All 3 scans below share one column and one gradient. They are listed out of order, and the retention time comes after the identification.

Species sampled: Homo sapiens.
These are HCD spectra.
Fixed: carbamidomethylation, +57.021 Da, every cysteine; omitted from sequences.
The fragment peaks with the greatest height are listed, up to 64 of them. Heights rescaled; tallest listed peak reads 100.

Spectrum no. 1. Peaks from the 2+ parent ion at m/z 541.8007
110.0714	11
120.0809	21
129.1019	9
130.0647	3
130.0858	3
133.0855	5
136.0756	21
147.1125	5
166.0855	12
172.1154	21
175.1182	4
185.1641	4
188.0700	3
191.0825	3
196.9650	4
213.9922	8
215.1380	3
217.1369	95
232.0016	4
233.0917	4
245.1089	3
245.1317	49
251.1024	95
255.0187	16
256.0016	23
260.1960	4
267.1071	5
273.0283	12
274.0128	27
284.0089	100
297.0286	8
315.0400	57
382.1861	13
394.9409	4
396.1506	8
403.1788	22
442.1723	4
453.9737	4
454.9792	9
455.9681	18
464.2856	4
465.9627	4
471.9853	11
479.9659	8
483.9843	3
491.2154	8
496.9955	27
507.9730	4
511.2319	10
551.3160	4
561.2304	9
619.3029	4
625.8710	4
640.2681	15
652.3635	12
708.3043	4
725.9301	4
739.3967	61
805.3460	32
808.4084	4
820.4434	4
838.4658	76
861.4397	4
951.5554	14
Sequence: MLVSTSGFLK
P(correct): 0.99
What each peak is:
110.0714	11	?
120.0809	21	F immonium
129.1019	9	y1-H2O
130.0647	3	?
130.0858	3	y1-NH3
133.0855	5	?
136.0756	21	?
147.1125	5	y1
166.0855	12	?
172.1154	21	?
175.1182	4	?
185.1641	4	?
188.0700	3	?
191.0825	3	?
196.9650	4	?
213.9922	8	?
215.1380	3	?
217.1369	95	a2
232.0016	4	?
233.0917	4	?
245.1089	3	?
245.1317	49	b2
251.1024	95	?
255.0187	16	?
256.0016	23	?
260.1960	4	y2
267.1071	5	?
273.0283	12	?
274.0128	27	?
284.0089	100	?
297.0286	8	?
315.0400	57	?
382.1861	13	?
394.9409	4	?
396.1506	8	?
403.1788	22	?
442.1723	4	?
453.9737	4	?
454.9792	9	?
455.9681	18	?
464.2856	4	y4
465.9627	4	?
471.9853	11	?
479.9659	8	?
483.9843	3	?
491.2154	8	?
496.9955	27	?
507.9730	4	?
511.2319	10	?
551.3160	4	y5
561.2304	9	?
619.3029	4	?
625.8710	4	?
640.2681	15	?
652.3635	12	y6
708.3043	4	?
725.9301	4	?
739.3967	61	y7
805.3460	32	?
808.4084	4	?
820.4434	4	?
838.4658	76	y8
861.4397	4	?
951.5554	14	y9
Eluted at 46.6 min

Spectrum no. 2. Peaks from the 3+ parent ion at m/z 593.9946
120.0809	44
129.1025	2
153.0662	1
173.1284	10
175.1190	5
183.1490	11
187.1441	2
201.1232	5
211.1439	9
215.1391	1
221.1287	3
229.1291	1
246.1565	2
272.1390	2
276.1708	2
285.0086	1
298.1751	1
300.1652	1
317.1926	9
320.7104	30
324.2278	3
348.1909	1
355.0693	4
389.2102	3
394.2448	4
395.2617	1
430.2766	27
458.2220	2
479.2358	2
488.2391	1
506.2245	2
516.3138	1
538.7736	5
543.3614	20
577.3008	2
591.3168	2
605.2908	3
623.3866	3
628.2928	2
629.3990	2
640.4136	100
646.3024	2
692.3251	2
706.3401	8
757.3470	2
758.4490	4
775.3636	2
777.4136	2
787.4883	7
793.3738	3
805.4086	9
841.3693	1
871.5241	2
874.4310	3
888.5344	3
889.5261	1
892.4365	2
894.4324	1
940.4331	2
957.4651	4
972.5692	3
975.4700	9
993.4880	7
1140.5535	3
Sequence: SLFKDDVSTFPLIAAR
P(correct): 0.99
What each peak is:
120.0809	44	F immonium
129.1025	2	?
153.0662	1	?
173.1284	10	a2
175.1190	5	y1
183.1490	11	PL-CO internal
187.1441	2	?
201.1232	5	b2
211.1439	9	PL internal
215.1391	1	?
221.1287	3	?
229.1291	1	y2-NH3
246.1565	2	y2
272.1390	2	?
276.1708	2	FK internal
285.0086	1	?
298.1751	1	?
300.1652	1	y3-NH3
317.1926	9	y3
320.7104	30	y6++
324.2278	3	PLI internal
348.1909	1	b3
355.0693	4	?
389.2102	3	?
394.2448	4	y7++
395.2617	1	PLIA internal
430.2766	27	y4
458.2220	2	KDDV internal
479.2358	2	?
488.2391	1	b9-H2O++
506.2245	2	FKDD internal
516.3138	1	?
538.7736	5	?
543.3614	20	y5
577.3008	2	?
591.3168	2	b5
605.2908	3	?
623.3866	3	y6-NH3
628.2928	2	?
629.3990	2	?
640.4136	100	y6
646.3024	2	?
692.3251	2	?
706.3401	8	b6
757.3470	2	?
758.4490	4	?
775.3636	2	?
777.4136	2	a7
787.4883	7	y7
793.3738	3	?
805.4086	9	b7
841.3693	1	?
871.5241	2	?
874.4310	3	b8-H2O
888.5344	3	y8
889.5261	1	?
892.4365	2	b8
894.4324	1	?
940.4331	2	?
957.4651	4	?
972.5692	3	?
975.4700	9	b9-H2O
993.4880	7	b9
1140.5535	3	b10
Eluted at 52.5 min

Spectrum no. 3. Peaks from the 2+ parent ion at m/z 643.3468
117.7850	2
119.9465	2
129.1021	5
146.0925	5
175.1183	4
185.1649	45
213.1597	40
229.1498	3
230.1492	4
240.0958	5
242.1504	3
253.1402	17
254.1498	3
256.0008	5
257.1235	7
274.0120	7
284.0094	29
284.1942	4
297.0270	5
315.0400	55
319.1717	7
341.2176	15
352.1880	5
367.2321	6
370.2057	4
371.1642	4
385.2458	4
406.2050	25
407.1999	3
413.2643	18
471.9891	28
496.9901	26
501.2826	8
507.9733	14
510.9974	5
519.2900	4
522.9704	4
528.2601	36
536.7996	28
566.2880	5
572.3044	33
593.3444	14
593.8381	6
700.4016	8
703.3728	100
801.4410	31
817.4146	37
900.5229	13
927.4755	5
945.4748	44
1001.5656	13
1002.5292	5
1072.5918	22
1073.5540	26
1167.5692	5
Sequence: VLQQNPSLSGSR
P(correct): 0.99
What each peak is:
117.7850	2	?
119.9465	2	?
129.1021	5	?
146.0925	5	?
175.1183	4	y1
185.1649	45	a2
213.1597	40	b2
229.1498	3	?
230.1492	4	?
240.0958	5	?
242.1504	3	LQ internal
253.1402	17	?
254.1498	3	?
256.0008	5	?
257.1235	7	QQ internal
274.0120	7	?
284.0094	29	?
284.1942	4	?
297.0270	5	?
315.0400	55	?
319.1717	7	y3
341.2176	15	b3
352.1880	5	y7++
367.2321	6	?
370.2057	4	LQQ internal
371.1642	4	QQN internal
385.2458	4	?
406.2050	25	y4
407.1999	3	?
413.2643	18	?
471.9891	28	?
496.9901	26	?
501.2826	8	y5-H2O
507.9733	14	?
510.9974	5	?
519.2900	4	y5
522.9704	4	?
528.2601	36	y10-H2O++
536.7996	28	?
566.2880	5	b5-NH3
572.3044	33	?
593.3444	14	?
593.8381	6	?
700.4016	8	?
703.3728	100	y7
801.4410	31	?
817.4146	37	y8
900.5229	13	?
927.4755	5	?
945.4748	44	y9
1001.5656	13	?
1002.5292	5	?
1072.5918	22	?
1073.5540	26	?
1167.5692	5	?
Eluted at 30.8 min